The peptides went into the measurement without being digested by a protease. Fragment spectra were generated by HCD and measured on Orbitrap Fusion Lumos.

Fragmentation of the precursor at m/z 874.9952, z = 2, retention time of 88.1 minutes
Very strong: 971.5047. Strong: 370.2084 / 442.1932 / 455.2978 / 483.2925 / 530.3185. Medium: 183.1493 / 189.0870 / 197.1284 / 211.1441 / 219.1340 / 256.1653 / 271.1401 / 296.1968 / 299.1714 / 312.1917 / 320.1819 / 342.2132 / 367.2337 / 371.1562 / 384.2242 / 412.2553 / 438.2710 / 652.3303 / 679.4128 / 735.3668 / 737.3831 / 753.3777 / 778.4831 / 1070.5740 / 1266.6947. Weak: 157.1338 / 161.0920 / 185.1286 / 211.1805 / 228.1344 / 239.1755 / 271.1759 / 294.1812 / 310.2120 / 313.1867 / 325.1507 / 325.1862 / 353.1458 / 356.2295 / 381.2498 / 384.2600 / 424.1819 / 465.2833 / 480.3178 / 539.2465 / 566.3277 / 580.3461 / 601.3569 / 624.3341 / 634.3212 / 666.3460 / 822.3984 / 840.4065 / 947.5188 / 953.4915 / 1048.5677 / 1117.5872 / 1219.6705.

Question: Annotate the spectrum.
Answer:
- a2+, 157.13
- b2+, 185.13
- y2+, 219.13
- int. AGV, 228.13
- b3+, 256.17
- int. PIT-H2O, 294.18
- int. VPV, 296.20
- int. AAGV, 299.17
- int. PIT, 312.19
- int. IAAG, 313.19
- y3+, 320.18
- int. AGVP, 325.19
- a5+, 356.23
- int. PGTD, 371.16
- b5+, 384.22
- int. PGTDA, 442.19
- a6+, 455.30
- b6-H2O+, 465.28
- b6+, 483.29
- y5+, 530.32
- int. PGTDAP, 539.25
- b7+, 580.35
- y6+, 601.36
- b8+, 679.41
- b9+, 778.48
- y10-H2O+, 953.49
- y10+, 971.50
- y11+, 1070.57
- b14+, 1219.67
- y13+, 1266.69

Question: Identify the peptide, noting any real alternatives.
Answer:
1. AIAAGVPVVPGTDAPITSL, high

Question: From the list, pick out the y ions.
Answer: y2, y3, y5, y6, y10, y11 and y13.

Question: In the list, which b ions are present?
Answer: b2, b3, b5, b6, b7, b8, b9 and b14.

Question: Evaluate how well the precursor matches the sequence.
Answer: +2.2 ppm, based on a calculated m/z of 874.9933.